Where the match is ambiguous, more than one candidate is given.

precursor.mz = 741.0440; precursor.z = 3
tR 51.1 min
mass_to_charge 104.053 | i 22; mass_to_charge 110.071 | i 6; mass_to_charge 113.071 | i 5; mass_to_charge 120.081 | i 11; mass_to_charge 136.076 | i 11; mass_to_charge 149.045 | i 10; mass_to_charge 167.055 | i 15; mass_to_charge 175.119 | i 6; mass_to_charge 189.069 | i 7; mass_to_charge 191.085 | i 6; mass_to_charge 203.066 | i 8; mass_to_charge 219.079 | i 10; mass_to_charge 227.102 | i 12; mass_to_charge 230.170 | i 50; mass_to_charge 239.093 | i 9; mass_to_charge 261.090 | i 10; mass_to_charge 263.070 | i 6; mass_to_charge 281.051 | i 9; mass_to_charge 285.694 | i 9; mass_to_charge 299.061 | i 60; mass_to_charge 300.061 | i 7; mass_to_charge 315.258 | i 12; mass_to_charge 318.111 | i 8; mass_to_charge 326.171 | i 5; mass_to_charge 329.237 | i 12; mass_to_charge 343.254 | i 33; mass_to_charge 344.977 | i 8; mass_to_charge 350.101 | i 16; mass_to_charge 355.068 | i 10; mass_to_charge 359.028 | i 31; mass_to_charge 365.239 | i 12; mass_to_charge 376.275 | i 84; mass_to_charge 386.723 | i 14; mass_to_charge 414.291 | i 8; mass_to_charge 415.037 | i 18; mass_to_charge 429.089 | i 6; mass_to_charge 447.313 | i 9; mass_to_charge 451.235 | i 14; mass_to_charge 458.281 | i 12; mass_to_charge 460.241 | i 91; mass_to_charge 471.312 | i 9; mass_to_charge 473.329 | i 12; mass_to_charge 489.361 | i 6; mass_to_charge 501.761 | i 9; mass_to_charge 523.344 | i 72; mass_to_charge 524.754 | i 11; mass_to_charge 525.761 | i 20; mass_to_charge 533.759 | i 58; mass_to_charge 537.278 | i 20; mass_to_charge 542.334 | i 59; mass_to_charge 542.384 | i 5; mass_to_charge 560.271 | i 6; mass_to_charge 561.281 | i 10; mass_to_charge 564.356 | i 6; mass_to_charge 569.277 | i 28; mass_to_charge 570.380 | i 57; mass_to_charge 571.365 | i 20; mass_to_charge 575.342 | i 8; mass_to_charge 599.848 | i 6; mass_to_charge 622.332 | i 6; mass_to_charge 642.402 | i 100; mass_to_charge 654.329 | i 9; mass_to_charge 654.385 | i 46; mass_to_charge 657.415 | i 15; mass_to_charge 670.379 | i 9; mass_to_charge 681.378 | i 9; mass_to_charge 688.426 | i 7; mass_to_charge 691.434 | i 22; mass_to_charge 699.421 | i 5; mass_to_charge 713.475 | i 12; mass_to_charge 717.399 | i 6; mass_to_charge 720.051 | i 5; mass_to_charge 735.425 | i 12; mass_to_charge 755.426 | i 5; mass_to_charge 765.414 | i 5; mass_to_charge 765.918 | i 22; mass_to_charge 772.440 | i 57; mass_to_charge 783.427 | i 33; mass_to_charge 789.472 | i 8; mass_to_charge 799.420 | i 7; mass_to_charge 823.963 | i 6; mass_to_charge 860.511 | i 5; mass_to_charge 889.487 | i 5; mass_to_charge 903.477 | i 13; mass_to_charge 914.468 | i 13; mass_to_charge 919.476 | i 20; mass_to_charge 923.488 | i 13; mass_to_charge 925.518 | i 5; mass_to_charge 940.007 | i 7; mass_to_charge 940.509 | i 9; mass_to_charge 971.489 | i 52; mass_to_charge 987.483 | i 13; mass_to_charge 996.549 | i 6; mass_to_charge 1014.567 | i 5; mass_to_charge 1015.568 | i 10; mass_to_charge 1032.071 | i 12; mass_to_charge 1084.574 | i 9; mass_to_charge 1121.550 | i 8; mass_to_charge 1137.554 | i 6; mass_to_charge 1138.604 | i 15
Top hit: (+229.16)-IAGVSDM(+15.99)M(+15.99)ALGMEMFK(+229.16)
How sure: high
Other contenders: n/a
Mods: a TMT 6/10/11-plex tag on the N-terminus, oxidation on M7, oxidation on M8 and a TMT 6/10/11-plex tag on K16 | Molecular formula: C90[13C]8H163N19[15N]2O28S4 | Calculated mass: 2220.1068 Da | Explained intensity: 37% | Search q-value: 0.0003 | Source protein: inorganic diphosphatase (DQK91_20870, A0A6M4XCM7) | Location: 169-184 | Observed mass: 2220.110 Da | Order not shown by the fragments: M8-A9
Assignments:
376.275,y1
523.344,y2
654.385,y3
783.427,y4
914.468,y5
971.489,y6
1084.574,y7
343.254,b1
414.291,b2
471.312,b3
570.380,b4
657.415,b5
772.440,b6
919.476,b7
1137.554,b9
765.414,y4-H2O
315.258,a1
542.384,a4
318.111,internal GME
350.101,internal SDM(+15.99)
104.053,imm(M)
120.081,imm(F)
230.170,whole tag

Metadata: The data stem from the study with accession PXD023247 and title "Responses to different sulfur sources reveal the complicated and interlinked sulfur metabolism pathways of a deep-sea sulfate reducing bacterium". Organism: Oceanidesulfovibrio marinus. The digesting enzyme was trypsin. Instrument used: Q Exactive Plus. Fragmentation used: HCD.